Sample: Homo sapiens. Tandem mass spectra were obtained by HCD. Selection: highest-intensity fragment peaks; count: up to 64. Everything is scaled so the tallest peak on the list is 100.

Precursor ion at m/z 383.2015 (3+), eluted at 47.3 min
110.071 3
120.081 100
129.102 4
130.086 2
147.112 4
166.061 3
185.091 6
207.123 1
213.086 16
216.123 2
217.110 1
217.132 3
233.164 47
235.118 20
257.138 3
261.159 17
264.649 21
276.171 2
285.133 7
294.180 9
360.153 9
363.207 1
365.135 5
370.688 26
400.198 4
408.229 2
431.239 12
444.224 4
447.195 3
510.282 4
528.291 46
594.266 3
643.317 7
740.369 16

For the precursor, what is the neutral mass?
First m/z − 1.00728, then × 3: 1146.583 Da.

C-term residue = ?
The residue is lysine (K).

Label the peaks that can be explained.
- y1 +K, 147.112
- y2 +F, 294.180
- y3 +H, 431.239
- y3^2+, 216.123
- y4 +P, 528.291
- y4^2+, 264.649
- y5 +D, 643.317
- y6 +P, 740.369
- y6^2+, 370.688
- y7^2+ +F, 444.224
- b2 +FL, 261.159
- b3 +F, 408.229
- y1-H2O, 129.102
- y1-NH3, 130.086
- y2-H2O, 276.171
- y4-H2O, 510.282
- a2, 233.164
- internal PD-CO, 185.091
- internal PH-CO, 207.123
- internal PD, 213.086
- internal PH, 235.118
- internal HF-CO, 257.138
- internal HF, 285.133
- internal FPD, 360.153
- internal PDPH, 447.195
- internal PDPHF, 594.266
- imm(H), 110.071
- imm(F), 120.081

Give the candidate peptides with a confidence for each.
FLFPDPHFK
Confidence in the match: 0.99